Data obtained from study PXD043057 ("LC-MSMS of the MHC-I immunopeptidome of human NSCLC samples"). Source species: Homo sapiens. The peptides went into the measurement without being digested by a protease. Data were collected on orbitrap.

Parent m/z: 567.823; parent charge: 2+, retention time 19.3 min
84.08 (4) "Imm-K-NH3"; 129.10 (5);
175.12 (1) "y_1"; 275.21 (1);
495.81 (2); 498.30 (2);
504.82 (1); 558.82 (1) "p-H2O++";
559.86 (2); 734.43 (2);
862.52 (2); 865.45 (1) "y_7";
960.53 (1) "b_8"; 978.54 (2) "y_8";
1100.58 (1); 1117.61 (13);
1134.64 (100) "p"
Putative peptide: RIYPSKTNR
Estimated probability: 90%
Mods: none | Species: Homo sapiens | Neutral mass: 1133.631 Da | Stretches of unproven order: Y3-N8